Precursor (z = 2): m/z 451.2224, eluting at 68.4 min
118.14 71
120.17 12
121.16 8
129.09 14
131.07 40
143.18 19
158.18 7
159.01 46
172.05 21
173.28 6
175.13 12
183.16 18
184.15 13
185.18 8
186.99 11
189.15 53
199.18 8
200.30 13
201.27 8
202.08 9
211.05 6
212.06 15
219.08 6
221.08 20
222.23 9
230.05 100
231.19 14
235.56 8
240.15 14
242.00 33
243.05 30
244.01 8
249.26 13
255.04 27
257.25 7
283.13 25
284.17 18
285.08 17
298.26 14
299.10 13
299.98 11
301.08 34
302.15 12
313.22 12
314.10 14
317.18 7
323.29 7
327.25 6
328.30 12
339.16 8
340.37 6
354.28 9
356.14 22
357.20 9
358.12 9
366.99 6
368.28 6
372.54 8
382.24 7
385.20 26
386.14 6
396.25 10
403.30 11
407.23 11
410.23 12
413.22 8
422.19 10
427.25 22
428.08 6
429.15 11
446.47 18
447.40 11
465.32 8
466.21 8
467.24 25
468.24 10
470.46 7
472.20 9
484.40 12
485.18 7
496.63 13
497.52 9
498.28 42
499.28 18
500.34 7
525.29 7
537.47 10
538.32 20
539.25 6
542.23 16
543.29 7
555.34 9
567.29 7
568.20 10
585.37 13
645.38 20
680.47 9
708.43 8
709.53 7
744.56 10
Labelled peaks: 118.14 = y1 +V; 189.15 = y2 +A; 317.18 = y3 +Q; 159.01 = b1 +[Carbamyl]-D; 230.05 = b2 +A; 301.08 = b3 +A; 358.12 = b4 +G; 472.20 = b5 +N; 413.22 = y4-NH3; 212.06 = b2-H2O; 283.13 = b3-H2O; 567.29 = b6-H2O; 568.20 = b6-NH3; 131.07 = a1; 202.08 = a2
Sequence: [Carbamyl]-DAAGNLQAV
Match confidence: good
Modifications: carbamylation on the N-terminus | Backbone bonds with an ion: 8 of 8 | Protein: Cold-shock protein (cspA, A0A1S1P6F4) | Position in protein: 61-69 | Neutral mass: 900.430 Da | Stretches of unproven order: none

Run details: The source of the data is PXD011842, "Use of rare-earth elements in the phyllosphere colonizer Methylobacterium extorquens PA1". Species: Methylorubrum extorquens PA1. Sample conditions: strain: PA1; material: bacterial cells. The proteins had been digested by trypsin. Peptides were fragmented with HCD and the spectra were recorded on Orbitrap Fusion. Fragment m/z values are accurate only to about 0.5.